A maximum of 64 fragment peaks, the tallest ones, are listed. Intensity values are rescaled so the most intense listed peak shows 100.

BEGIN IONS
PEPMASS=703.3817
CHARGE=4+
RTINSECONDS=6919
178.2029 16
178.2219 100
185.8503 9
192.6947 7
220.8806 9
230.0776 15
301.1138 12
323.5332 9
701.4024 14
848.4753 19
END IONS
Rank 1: DNAPPEK(+114.04)EVIESLLSLLFVQK(+114.04)GR (confidence 30%)
Measured neutral mass: 2809.498 Da
Peak annotations: y6 = 848.4753 | b2 = 230.0776 | y5 = 701.4024 | b3 = 301.1138

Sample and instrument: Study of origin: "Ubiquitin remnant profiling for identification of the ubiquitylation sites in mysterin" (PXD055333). Organism: Homo sapiens. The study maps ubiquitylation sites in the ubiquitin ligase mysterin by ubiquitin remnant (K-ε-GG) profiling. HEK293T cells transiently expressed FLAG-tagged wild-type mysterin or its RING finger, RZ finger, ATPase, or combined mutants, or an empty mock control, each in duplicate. Sample details: strain: HEK293T; material: cells; genotype: mysterin RING finger and RZ finger mutant (H4014N/H4509A) overexpression; extract: K-ε-GG ubiquitin remnant peptide enrichment. The proteins underwent trypsin digestion. Acquisition: HCD on Orbitrap Fusion Lumos.